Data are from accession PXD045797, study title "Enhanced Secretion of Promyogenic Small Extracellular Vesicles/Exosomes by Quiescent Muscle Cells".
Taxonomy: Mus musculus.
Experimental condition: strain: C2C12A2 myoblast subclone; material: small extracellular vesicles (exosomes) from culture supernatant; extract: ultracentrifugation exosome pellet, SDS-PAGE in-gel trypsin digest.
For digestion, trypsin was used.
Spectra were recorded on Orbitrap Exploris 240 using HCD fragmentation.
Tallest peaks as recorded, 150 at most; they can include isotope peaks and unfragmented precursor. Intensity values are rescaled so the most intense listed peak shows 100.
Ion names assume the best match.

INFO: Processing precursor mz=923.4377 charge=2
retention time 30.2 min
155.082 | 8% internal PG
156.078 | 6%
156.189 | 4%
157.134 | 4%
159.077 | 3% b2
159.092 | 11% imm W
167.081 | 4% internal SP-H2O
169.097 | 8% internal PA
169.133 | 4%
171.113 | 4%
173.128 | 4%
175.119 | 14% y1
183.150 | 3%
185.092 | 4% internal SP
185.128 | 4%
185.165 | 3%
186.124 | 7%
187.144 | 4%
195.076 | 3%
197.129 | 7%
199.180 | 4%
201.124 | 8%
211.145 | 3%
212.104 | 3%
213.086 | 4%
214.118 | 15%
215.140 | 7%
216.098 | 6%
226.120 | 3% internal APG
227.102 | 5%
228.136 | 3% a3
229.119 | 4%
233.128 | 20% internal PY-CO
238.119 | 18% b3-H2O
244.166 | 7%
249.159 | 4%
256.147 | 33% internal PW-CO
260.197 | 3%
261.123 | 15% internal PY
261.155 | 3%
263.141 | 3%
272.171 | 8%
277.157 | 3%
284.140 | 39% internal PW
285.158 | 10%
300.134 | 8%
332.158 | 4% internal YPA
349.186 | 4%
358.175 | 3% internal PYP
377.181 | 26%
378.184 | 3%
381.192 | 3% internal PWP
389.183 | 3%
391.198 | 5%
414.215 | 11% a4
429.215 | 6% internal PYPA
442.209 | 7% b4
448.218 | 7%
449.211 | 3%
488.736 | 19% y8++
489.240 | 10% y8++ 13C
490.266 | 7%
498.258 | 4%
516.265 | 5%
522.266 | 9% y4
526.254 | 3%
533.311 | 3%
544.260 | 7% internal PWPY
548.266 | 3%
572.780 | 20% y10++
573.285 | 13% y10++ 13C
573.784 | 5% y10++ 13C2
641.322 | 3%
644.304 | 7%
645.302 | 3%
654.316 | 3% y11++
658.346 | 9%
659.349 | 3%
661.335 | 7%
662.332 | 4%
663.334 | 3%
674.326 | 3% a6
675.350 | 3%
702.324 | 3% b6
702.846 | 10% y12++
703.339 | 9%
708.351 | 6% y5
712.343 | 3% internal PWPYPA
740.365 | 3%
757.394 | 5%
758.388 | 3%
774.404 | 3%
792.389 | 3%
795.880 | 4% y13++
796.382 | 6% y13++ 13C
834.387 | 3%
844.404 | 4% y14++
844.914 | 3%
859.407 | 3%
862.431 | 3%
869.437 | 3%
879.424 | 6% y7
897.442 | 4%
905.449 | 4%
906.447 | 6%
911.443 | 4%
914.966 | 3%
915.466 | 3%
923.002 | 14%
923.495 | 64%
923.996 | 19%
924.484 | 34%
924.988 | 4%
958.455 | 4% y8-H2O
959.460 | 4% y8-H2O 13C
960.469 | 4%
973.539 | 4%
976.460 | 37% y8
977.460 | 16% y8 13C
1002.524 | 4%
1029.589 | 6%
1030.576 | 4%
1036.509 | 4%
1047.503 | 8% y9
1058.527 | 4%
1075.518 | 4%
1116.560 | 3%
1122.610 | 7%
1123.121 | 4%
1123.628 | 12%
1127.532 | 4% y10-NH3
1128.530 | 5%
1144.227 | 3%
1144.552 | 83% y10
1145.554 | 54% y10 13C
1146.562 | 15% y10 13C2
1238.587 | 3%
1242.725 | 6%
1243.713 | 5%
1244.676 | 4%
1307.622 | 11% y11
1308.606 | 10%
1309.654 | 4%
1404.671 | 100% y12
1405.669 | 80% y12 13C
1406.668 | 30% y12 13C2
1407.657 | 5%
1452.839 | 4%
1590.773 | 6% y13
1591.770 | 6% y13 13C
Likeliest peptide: ASPWPYPAPGNWPSYR [99%]
Molecular formula: C89H116N22O22
Mass error: -1.4 ppm
Intensity explained: 58%
Bond coverage: 11 of 15
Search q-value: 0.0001